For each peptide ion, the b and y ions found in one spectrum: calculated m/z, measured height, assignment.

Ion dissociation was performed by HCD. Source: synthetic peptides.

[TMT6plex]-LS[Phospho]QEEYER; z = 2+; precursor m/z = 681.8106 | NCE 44
175.119   1.000 y1
304.162   0.100 y2
343.254   0.300 b1
467.225   0.340 y3
596.267   0.200 y4
725.310   0.060 y5
767.354   0.030 b4
853.369   0.060 y6
896.396   0.020 b5

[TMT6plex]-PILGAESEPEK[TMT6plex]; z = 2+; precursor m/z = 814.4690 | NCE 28
327.223   0.030 b1
376.276   0.450 y1
440.307   0.610 b2
505.318   0.030 y2
553.391   0.610 b3
602.371   1.000 y3
610.413   0.190 b4
681.450   0.170 b5
731.414   0.090 y4
810.492   0.280 b6
818.446   0.260 y5
897.524   0.080 b7
947.488   0.100 y6
1018.525   0.070 y7
1026.567   0.340 b8
1075.547   0.320 y8
1188.631   0.150 y9
1252.662   0.060 b10
1301.715   0.020 y10

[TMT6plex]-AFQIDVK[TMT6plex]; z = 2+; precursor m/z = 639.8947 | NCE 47
301.207   1.000 b1
376.276   0.460 y1
448.276   0.510 b2
475.344   0.560 y2
576.334   0.520 b3
590.371   0.170 y3
689.418   0.060 b4
703.455   0.070 y4
804.445   0.290 b5
831.514   0.010 y5
903.514   0.020 b6
978.582   0.020 y6